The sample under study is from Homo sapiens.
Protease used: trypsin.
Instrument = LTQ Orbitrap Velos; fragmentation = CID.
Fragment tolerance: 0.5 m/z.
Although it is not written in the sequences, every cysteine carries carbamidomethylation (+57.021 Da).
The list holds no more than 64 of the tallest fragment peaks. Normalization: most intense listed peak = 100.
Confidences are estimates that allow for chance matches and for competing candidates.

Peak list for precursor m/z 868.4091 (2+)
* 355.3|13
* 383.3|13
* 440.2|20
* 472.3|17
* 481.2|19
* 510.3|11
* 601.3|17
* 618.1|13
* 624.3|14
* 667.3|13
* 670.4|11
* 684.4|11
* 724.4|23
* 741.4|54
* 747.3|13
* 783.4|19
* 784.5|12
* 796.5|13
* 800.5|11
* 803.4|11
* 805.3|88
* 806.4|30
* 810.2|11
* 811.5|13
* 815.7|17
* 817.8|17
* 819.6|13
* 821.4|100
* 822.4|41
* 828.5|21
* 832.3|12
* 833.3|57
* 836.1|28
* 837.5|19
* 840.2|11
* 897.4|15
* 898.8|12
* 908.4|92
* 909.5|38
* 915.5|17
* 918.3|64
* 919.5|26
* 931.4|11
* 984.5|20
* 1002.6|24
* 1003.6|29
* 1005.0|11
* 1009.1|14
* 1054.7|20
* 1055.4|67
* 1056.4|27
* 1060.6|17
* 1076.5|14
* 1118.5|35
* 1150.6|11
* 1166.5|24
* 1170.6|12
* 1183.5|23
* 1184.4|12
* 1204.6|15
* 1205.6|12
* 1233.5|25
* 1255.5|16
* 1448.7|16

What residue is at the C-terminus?
K, lysine.

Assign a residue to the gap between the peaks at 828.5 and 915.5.
The gap is 87.0, which matches serine (S), residue mass 87.0.

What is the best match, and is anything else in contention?
YFEIQFSPGGEPDGGK(+8) (confidence 0.99)

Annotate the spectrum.
ion	m/z
b3	440.2
y5	481.2
y7	667.3
y8	724.4
y9-18	803.4
b6-17	811.5
y9	821.4
y9 isotope	822.4
b6	828.5
b7-18	897.4
y10	908.4
y10 isotope	909.5
b7	915.5
y11	1055.4
y11 isotope	1056.4
y12-17	1166.5
y12	1183.5
y12 isotope	1184.4
b11	1255.5

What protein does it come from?
Unconventional myosin-Ie (MYO1E, Q12965), residues 173 to 188.